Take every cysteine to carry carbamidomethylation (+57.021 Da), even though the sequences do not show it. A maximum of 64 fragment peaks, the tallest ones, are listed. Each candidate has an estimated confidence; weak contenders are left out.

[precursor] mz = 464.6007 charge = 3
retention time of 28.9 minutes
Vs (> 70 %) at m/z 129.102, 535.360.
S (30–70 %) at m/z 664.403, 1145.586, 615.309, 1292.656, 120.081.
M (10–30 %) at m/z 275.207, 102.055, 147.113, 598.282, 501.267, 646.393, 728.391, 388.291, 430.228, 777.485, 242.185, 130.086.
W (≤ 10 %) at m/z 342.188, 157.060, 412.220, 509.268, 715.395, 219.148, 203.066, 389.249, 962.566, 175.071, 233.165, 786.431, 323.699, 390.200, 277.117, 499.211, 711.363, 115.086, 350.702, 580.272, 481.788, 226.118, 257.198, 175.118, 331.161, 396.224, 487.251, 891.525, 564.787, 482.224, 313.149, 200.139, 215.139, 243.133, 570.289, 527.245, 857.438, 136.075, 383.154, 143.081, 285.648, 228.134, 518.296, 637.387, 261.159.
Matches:
* SDKVANLEFLKK - very high
Elemental formula: C63H106N16O19 | Precursor error: -1.3 ppm | Intensity explained: 74% | Bonds covered: 10 of 11
Ion assignments: 102.055 imm(E); 120.081 imm(F); 129.102 y1-H2O; 130.086 y1-NH3; 147.113 y1; 175.071 a2; 200.139 internal NL-CO; 203.066 b2; 215.139 internal LE-CO; 228.134 internal NL; 233.165 internal FL-CO; 242.185 internal LK; 243.133 internal LE; 257.198 y2-H2O; 261.159 internal FL; 275.207 y2; 277.117 internal EF; 313.149 b3-H2O; 323.699 y5-H2O^2+; 331.161 b3; 388.291 y3; 389.249 y6^2+; 390.200 internal LEF; 412.220 b4-H2O; 430.228 b4; 481.788 y8^2+; 501.267 b5; 518.296 internal EFLK; 535.360 y4; 598.282 b6-NH3; 615.309 b6; 646.393 y5-H2O; 664.403 y5; 711.363 b7-NH3; 728.391 b7; 777.485 y6; 857.438 b8; 891.525 y7; 962.566 y8

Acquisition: Sample source (organism): Sordaria macrospora. Sample conditions: strain: R19027 (wild type); genotype: wild type; genome: PRJNA391581; material: mycelium; time: 7 days; medium: BMM liquid medium; method: trypsin digestion, pH 8. Proteins were cut into peptides with trypsin.